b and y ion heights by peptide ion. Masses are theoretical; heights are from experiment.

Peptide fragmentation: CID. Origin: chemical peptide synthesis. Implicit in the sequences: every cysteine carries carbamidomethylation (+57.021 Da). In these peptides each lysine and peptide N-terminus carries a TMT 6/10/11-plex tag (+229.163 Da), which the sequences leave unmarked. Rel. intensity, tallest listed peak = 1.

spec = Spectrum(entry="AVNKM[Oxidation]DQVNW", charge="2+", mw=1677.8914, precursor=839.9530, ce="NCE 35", ms2={
    301.207: (0.010, "b1"),
    400.276: (0.010, "b2"),
    546.267: (0.010, "y4"),
    567.323: (0.130, "b6²⁺"),
    631.352: (0.050, "b7²⁺"),
    680.887: (0.070, "b8²⁺"),
    737.908: (0.110, "b9²⁺"),
    808.329: (1.000, "y6"),
    1133.639: (0.030, "b6")
})

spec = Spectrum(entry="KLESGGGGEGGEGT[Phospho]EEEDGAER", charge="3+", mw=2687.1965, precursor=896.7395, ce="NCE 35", ms2={
    294.218: (0.010, "b1²⁺"),
    304.162: (0.010, "y2"),
    350.760: (0.010, "b2²⁺"),
    415.281: (0.090, "b3²⁺"),
    432.220: (0.280, "y4"),
    458.797: (0.030, "b4²⁺"),
    487.308: (0.030, "b5²⁺"),
    515.818: (0.040, "b6²⁺"),
    544.329: (0.070, "b7²⁺"),
    547.247: (0.080, "y5"),
    558.198: (0.010, "y9²⁺"),
    572.840: (0.070, "b8²⁺"),
    586.709: (0.010, "y10²⁺"),
    587.428: (0.040, "b1"),
    637.361: (0.310, "b9²⁺"),
    651.230: (0.020, "y11²⁺"),
    665.872: (0.080, "b10²⁺"),
    676.290: (0.080, "y6"),
    694.383: (0.110, "b11²⁺"),
    700.512: (0.030, "b2"),
    708.252: (0.030, "y13²⁺"),
    758.904: (0.360, "b12²⁺"),
    772.773: (0.020, "y14²⁺"),
    787.415: (0.110, "b13²⁺"),
    801.284: (0.030, "y15²⁺"),
    805.332: (0.110, "y7"),
    829.555: (0.540, "b3"),
    829.794: (0.170, "y16²⁺"),
    858.305: (1.000, "y17²⁺"),
    877.922: (0.030, "b14²⁺"),
    916.587: (0.060, "b4"),
    930.332: (0.020, "y19²⁺"),
    934.375: (0.160, "y8"),
    942.443: (0.030, "b15²⁺"),
    973.608: (0.030, "b5"),
    1006.964: (0.040, "b16²⁺"),
    1030.630: (0.030, "b6"),
    1051.395: (0.020, "y21²⁺"),
    1071.486: (0.120, "b17²⁺"),
    1087.651: (0.020, "b7"),
    1128.999: (0.350, "b18²⁺"),
    1144.673: (0.030, "b8"),
    1157.510: (0.030, "b19²⁺"),
    1172.410: (0.050, "y10"),
    1193.028: (0.010, "b20²⁺"),
    1257.550: (0.060, "b21²⁺"),
    1273.715: (0.030, "b9"),
    1330.737: (0.030, "b10"),
    1358.474: (0.020, "y12"),
    1387.758: (0.010, "b11"),
    1415.496: (0.040, "y13")
})

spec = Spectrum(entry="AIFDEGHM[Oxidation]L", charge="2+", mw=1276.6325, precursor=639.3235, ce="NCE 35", ms2={
    279.137: (0.069, "y2"),
    301.207: (0.014, "b1"),
    359.147: (0.014, "y6²⁺"),
    414.291: (0.042, "b2"),
    416.196: (0.056, "y3"),
    473.218: (0.069, "y4"),
    489.223: (0.083, "y8²⁺"),
    500.258: (0.472, "b7²⁺"),
    561.360: (0.056, "b3"),
    573.776: (1.000, "b8²⁺"),
    602.260: (0.333, "y5"),
    676.387: (0.444, "b4"),
    717.287: (0.028, "y6"),
    805.429: (0.153, "b5"),
    862.451: (0.167, "b6"),
    864.356: (0.014, "y7"),
    977.440: (0.014, "y8"),
    999.510: (0.153, "b7")
})

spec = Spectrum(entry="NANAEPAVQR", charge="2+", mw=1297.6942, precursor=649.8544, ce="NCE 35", ms2={
    285.672: (0.040, "y5²⁺"),
    303.178: (0.020, "y2"),
    344.213: (0.130, "b1"),
    402.246: (0.010, "y3"),
    415.250: (0.100, "b2"),
    473.283: (0.010, "y4"),
    478.251: (0.010, "y9²⁺"),
    529.293: (0.130, "b3"),
    570.336: (1.000, "y5"),
    600.330: (0.110, "b4"),
    699.378: (0.060, "y6"),
    729.373: (0.920, "b5"),
    770.416: (0.100, "y7"),
    826.426: (0.020, "b6"),
    884.458: (0.110, "y8"),
    897.463: (0.160, "b7"),
    955.496: (0.160, "y9"),
    996.531: (0.160, "b8"),
    1124.590: (0.150, "b9")
})

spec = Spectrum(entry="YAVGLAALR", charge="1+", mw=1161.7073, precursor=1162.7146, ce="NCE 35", ms2={
    393.234: (0.110, "b1"),
    430.277: (0.010, "y4"),
    464.271: (0.220, "b2"),
    543.361: (0.010, "y5"),
    563.339: (0.270, "b3"),
    600.383: (0.030, "y6"),
    620.361: (0.350, "b4"),
    699.451: (0.030, "y7"),
    733.445: (0.490, "b5"),
    770.488: (0.040, "y8"),
    804.482: (0.710, "b6"),
    875.519: (1.000, "b7"),
    988.603: (0.550, "b8")
})